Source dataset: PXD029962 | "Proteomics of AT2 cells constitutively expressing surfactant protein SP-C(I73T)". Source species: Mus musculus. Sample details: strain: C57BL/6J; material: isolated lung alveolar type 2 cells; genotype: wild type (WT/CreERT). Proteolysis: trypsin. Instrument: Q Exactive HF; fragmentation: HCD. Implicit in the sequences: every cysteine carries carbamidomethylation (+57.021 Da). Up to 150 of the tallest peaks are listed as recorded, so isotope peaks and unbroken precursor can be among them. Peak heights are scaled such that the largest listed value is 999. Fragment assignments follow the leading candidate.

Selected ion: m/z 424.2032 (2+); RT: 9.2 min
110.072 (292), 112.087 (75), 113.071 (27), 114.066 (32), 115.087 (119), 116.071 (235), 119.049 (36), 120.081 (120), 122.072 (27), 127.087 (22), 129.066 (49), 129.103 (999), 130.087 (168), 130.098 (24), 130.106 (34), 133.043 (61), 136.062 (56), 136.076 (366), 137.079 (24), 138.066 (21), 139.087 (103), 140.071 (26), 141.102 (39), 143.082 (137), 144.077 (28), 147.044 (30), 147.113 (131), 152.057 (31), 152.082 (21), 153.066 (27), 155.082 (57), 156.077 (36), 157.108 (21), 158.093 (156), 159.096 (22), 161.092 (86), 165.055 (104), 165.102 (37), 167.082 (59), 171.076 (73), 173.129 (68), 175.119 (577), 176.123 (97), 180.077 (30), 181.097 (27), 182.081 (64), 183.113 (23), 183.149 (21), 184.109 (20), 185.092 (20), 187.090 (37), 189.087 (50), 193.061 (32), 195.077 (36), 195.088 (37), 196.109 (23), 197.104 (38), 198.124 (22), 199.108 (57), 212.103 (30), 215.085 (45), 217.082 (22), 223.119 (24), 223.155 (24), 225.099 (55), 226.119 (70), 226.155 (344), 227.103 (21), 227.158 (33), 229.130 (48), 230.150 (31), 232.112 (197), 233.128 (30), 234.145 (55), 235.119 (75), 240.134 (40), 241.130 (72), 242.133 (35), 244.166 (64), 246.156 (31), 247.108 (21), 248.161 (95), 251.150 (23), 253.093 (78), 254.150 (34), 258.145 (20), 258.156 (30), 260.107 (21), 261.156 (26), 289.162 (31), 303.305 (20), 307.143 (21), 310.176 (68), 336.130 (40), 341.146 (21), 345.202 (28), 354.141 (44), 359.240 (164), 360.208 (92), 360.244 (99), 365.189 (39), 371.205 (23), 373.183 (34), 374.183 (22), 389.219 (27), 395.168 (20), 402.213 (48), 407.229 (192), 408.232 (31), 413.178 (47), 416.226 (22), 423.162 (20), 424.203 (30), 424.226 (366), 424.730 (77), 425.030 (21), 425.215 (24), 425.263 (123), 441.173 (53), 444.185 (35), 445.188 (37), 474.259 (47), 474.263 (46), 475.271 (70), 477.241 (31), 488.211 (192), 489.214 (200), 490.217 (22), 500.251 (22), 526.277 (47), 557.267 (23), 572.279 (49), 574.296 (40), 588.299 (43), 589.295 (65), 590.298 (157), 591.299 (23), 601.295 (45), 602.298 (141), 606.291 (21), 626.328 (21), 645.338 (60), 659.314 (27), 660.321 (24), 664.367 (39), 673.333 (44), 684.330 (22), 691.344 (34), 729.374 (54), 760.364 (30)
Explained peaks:
182.08 → y1
310.18 → y2
407.23 → y3
659.31 → y5
760.36 → y6
189.09 → b2
441.17 → b4
389.22 → y3-H2O
526.28 → y4-H2O
171.08 → b2-H2O
161.09 → a2
413.18 → a4
424.20 → parent^2+
110.07 → imm H
136.08 → imm Y
137.08 → imm Y M+1
408.23 → y3 M+1
Best hit: STDHPKY
P(correct): 0.70
Other candidates: none of these (0.30)